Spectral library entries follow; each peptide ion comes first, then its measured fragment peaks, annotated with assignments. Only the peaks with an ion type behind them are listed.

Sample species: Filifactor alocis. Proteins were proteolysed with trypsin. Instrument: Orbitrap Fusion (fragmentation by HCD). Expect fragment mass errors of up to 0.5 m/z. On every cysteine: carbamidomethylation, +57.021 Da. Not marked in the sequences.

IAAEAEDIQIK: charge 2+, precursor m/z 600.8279
147.00 -> I=20 = y1
157.07 -> I=60 = a2
185.16 -> I=100 = b2
256.16 -> I=26 = b3
260.09 -> I=22 = y2
357.17 -> I=21 = a4
501.22 -> I=19 = y4
544.35 -> I=48 = y10++
745.34 -> I=65 = y6
816.34 -> I=71 = y7
945.44 -> I=23 = y8
1016.38 -> I=77 = y9
1017.46 -> I=55 = y9 13C
1087.48 -> I=35 = y10
1088.50 -> I=23 = y10 13C
Reliability: 0.99

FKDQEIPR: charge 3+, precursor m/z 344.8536
158.02 -> I=9 = y1-NH3
175.02 -> I=61 = y1
255.07 -> I=13 = y2-NH3
260.16 -> I=24 = b4++
272.08 -> I=100 = y2
276.16 -> I=8 = b2
373.19 -> I=8 = b3-H2O
385.30 -> I=12 = y3
391.14 -> I=4 = b3
443.19 -> I=18 = y7++
648.28 -> I=4 = b5
757.39 -> I=4 = y6
Reliability: 0.99

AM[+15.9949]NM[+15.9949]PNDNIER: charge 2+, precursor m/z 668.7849
175.02 -> I=9 = y1
219.06 -> I=18 = b2
304.25 -> I=8 = y2
333.02 -> I=18 = b3
417.16 -> I=5 = y3
429.11 -> I=16 = y7++
480.07 -> I=10 = b4
481.04 -> I=4 = b4 13C
531.37 -> I=11 = y4
559.83 -> I=5 = y9++
646.34 -> I=5 = y5
760.31 -> I=4 = y6
857.32 -> I=100 = y7
858.31 -> I=22 = y7 13C
1004.34 -> I=6 = y8
1118.34 -> I=19 = y9
1119.42 -> I=10 = y9 13C
Reliability: 0.99

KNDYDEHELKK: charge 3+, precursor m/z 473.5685
146.99 -> I=32 = y1
327.92 -> I=100 = y5++
383.21 -> I=70 = b6++
388.13 -> I=41 = y3
451.63 -> I=31 = b7++
467.92 -> I=34 = precursor-H2O+++
636.33 -> I=34 = b5
645.76 -> I=76 = y10++
1144.58 -> I=29 = b9
Reliability: 0.99

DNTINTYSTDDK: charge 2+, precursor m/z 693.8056
202.06 -> I=4 = a2
212.02 -> I=4 = b2-H2O
213.12 -> I=8 = b2-NH3
230.04 -> I=37 = b2
262.06 -> I=13 = y2
303.19 -> I=6 = a3
313.11 -> I=43 = b3-H2O
331.13 -> I=32 = b3
377.15 -> I=9 = y3
426.27 -> I=12 = b4-H2O
478.16 -> I=15 = y4
565.21 -> I=29 = y5
566.19 -> I=8 = y5 13C
684.76 -> I=7 = precursor-H2O++
728.20 -> I=28 = y6
729.18 -> I=7 = y6 13C
829.31 -> I=25 = y7
830.26 -> I=8 = y7 13C
925.32 -> I=14 = y8-H2O
926.29 -> I=20 = y8-NH3
927.31 -> I=7 = y8-NH3 13C
943.27 -> I=100 = y8
944.31 -> I=39 = y8 13C
1039.48 -> I=3 = y9-NH3
1056.39 -> I=22 = y9
1057.38 -> I=13 = y9 13C
1157.40 -> I=16 = y10
1158.43 -> I=6 = y10 13C
Reliability: 0.99